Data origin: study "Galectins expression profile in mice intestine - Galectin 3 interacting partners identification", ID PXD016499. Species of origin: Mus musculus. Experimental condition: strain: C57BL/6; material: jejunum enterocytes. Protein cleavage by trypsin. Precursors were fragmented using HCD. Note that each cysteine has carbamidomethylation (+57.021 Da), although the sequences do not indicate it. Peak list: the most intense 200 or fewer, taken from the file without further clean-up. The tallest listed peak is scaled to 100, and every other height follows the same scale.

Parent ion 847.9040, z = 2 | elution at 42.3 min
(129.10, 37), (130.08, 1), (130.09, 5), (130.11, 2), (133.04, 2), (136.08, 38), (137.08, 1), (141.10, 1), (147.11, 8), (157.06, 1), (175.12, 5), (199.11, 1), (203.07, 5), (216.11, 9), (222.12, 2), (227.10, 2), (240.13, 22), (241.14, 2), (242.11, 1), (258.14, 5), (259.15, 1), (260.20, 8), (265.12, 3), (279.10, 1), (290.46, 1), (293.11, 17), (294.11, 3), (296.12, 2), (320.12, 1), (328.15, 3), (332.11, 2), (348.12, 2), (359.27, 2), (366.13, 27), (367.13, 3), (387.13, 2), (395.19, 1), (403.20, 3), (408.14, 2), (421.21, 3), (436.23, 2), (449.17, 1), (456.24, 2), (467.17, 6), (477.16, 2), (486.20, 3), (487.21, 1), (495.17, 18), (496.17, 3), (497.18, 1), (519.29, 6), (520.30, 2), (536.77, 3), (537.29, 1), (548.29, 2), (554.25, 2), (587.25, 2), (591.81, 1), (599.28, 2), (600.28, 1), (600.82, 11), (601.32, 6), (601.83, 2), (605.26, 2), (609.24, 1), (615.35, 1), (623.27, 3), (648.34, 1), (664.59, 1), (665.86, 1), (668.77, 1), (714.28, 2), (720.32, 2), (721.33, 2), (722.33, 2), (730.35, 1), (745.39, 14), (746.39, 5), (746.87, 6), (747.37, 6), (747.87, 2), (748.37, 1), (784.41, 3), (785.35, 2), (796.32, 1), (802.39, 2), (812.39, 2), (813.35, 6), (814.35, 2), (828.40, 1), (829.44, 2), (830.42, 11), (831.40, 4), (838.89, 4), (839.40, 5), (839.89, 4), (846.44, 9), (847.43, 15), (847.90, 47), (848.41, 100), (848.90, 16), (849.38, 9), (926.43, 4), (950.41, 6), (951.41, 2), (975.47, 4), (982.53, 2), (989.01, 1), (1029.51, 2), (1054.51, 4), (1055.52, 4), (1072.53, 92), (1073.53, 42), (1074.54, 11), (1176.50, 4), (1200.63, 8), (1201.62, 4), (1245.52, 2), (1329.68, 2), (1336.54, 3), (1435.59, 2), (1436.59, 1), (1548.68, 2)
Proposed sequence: SDYEKPETPECVLK (prob. 0.99)
PTMs: only the fixed ones
Elemental formula: C73H115N17O27S
Precursor mass error: +3.9 ppm
Share of listed intensity explained: 69%
Cleavages seen: 11 of 13
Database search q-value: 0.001
Residues whose order the peaks leave open: S1-D2, E7-T8
Peak labels: 1072.53: y9; 847.90: p^2+; 1073.53: y9 M+1; 136.08: Imm-Y; 129.10: y1-18; 366.13: b3; 240.13: int EK-18; 495.17: b4; 293.11: int YE; 745.39: y6; 600.82: y10^2+; 1074.54: y9 M+2; 260.20: y2; 147.11: y1; 1200.63: y10; 467.17: a4; 746.87: y12^2+; 519.29: y4; 601.32: y10^2+ M+1; 747.37: y12^2+ M+1; 950.41: b8; 203.07: b2; 258.14: int EK; 746.39: y6 M+1; 130.09: y1-17; 838.89: p-18^2+; 975.47: y8; 1176.50: b10; 1054.51: y9-18; 1055.52: y9-18 M+1; 486.20: int PECV; 496.17: b4 M+1; 623.27: b5; 265.12: int YE-28; 367.13: b3 M+1; 1336.54: b11; 403.20: int YEK-18; 536.77: y9^2+; 294.11: int YE M+1; 421.21: int YEK; 328.15: int PET; 720.32: b6; 477.16: b4-18; 387.13: int PEC; 714.28: int PETPEC; 554.25: int PETPE; 601.83: y10^2+ M+2; 241.14: int EK-18 M+1; 408.14: int DYE; 130.11: y1-18 M+1; 1435.59: b12; 599.28: int PECVL; 951.41: b8 M+1; 520.30: y4 M+1; 1329.68: y11; 359.27: y3; 133.04: Imm-C(cam); 1548.68: b13; 747.87: y12^2+ M+2; 348.12: b3-18; 227.10: int PE; 456.24: int KPET; 605.26: b5-18; 1436.59: b12 M+1; 668.77: b11^2+; 591.81: y10-18^2+; 487.21: int PECV M+1; 137.08: Imm-Y M+1; 279.10: int DY; 748.37: y12^2+ M+3; 600.28: int PECVL M+1; 259.15: int EK M+1; 648.34: y5; 199.11: int TP